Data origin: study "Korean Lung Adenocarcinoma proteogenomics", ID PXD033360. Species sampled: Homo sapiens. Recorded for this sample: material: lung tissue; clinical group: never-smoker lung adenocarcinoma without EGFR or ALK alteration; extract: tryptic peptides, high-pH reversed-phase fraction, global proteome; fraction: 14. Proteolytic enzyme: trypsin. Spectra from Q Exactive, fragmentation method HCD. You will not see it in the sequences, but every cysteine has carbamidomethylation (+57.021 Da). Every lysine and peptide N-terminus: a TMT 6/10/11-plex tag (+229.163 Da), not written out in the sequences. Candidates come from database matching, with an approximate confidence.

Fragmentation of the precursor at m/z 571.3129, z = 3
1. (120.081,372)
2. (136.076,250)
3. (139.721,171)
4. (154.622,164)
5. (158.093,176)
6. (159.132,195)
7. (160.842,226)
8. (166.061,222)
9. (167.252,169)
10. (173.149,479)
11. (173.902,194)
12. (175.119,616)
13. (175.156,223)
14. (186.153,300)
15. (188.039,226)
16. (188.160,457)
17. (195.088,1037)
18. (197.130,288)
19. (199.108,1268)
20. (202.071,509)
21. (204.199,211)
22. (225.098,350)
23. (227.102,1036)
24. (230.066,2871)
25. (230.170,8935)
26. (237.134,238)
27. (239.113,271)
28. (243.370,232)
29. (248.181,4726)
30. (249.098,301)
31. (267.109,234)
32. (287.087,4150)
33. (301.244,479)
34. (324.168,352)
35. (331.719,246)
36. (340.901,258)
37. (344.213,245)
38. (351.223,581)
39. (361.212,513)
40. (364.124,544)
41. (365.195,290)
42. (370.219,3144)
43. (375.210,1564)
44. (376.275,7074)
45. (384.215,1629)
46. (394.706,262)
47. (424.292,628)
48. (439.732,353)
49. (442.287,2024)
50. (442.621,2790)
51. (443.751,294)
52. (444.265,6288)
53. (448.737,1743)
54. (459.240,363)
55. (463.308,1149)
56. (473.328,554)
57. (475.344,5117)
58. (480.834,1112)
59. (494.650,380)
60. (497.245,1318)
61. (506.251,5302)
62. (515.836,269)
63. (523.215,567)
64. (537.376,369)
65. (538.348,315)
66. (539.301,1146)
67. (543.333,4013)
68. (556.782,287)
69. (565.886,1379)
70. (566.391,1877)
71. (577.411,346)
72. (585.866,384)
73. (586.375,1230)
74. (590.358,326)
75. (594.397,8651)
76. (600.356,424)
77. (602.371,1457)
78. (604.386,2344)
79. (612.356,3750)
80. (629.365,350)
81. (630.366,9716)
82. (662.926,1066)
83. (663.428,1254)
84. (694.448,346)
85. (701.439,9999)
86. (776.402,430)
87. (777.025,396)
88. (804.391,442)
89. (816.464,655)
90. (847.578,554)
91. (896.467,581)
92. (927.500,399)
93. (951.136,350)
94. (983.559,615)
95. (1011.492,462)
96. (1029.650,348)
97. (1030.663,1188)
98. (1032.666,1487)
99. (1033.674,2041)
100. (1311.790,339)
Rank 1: VDVSHEDPEVK
Chance of being right: 99%
Modified residues: only the fixed ones | Calculated mass: 1710.9194 Da | Cleavages seen: 9 of 10 | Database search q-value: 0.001 | Measured neutral mass: 1710.917 Da | Peptide ends: one end was not made by the enzyme | Residues whose order the peaks leave open: V1-D2
Identified fragments: PE-CO internal (199.108), SH internal (225.098), PE internal (227.102), intact tag (230.170), HE-CO internal (239.113), HE-H2O internal (249.098), HE internal (267.109), a1 (301.244), VSH internal (324.168), y4++ (351.223), b5-H2O++ (375.210), y1 (376.275), b5++ (384.215), b6-H2O++ (439.732), b2 (444.265), b6++ (448.737), y2 (475.344), b7-H2O++ (497.245), b7++ (506.251), b3 (543.333), y3-H2O (586.375), a4 (602.371), y3 (604.386), b4-H2O (612.356), b4 (630.366), y4 (701.439), y5 (816.464), b6 (896.467), y6-H2O (927.500), b7 (1011.492)